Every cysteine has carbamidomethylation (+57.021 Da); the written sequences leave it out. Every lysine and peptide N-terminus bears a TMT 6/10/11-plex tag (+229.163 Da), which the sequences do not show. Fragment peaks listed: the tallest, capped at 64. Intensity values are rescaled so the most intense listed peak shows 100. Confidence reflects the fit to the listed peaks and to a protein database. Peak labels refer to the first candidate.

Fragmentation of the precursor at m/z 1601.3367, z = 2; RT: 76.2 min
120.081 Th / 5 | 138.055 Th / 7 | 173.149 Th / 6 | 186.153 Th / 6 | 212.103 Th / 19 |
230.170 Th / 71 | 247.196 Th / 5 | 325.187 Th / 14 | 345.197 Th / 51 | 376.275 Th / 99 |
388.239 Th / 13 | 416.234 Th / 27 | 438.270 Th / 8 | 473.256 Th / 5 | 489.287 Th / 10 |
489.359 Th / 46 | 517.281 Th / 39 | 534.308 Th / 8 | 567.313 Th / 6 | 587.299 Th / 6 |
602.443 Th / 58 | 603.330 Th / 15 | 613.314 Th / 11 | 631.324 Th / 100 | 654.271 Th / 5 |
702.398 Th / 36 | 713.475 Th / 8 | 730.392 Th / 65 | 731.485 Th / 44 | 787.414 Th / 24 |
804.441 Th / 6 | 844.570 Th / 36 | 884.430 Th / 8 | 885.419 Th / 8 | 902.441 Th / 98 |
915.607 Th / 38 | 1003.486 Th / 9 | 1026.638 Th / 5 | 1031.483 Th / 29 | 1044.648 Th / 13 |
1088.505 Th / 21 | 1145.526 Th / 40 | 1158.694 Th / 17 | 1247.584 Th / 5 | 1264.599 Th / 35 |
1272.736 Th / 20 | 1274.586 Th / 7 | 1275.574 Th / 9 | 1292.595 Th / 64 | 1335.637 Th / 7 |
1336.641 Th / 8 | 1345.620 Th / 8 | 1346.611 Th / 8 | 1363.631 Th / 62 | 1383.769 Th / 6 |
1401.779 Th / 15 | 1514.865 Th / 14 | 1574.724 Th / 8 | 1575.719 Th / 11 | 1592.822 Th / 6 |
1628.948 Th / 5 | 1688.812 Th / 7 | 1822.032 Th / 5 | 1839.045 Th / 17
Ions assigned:
376.275: y1
489.359: y2
602.443: y3
731.485: y4
844.570: y5
915.607: y6
1044.648: y7
1158.694: y8
1272.736: y9
1401.779: y10
1514.865: y11
1839.045: y14
345.197: b1
416.234: b2
517.281: b3
631.324: b4
730.392: b5
787.414: b6
902.441: b7
1031.483: b8
1088.505: b9
1145.526: b10
1292.595: b11
1363.631: b12
1574.724: b14
713.475: y4-H2O
1026.638: y7-H2O
1383.769: y10-H2O
613.314: b4-H2O
884.430: b7-H2O
885.419: b7-NH3
1274.586: b11-H2O
1275.574: b11-NH3
1345.620: b12-H2O
1346.611: b12-NH3
388.239: a2
489.287: a3
603.330: a4
702.398: a5
1003.486: a8
1264.599: a11
1335.637: a12
1592.822: prec-NH3++
212.103: PN internal
325.187: PNI internal
438.270: PNIL internal
567.313: PNILE internal
120.081: imm. F
230.170: tag ion
1336.641: a12 isotope
1575.719: b14 isotope
Match: DATNVGDEGGFAPNILENNEALELLK
Match confidence: firm
Modifications: only the fixed ones | Molecular formula: C134[13C]8H227N33[15N]2O48 | Theoretical neutral mass: 3200.6607 Da | Precursor mass error: -0.6 ppm | Explained intensity: 95% | Bond coverage: 24 of 25 | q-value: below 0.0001 | Order not shown by the fragments: P13-N14

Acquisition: Species: Mus musculus. Tissue-resolved proteome and N-glycoproteome atlas of adult male and female C57BL/6N mice across many tissues. Each tissue was analysed as a TMT 11-plex set of five males and five females plus a pooled reference. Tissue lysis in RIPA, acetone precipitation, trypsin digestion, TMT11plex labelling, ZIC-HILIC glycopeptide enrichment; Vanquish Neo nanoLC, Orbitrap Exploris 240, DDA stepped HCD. Recorded for this sample: strain: C57BL/6N; sex: male and female mixed in TMT set. The proteins had been digested by trypsin. Acquisition details: instrument Orbitrap Exploris 240, fragmentation HCD.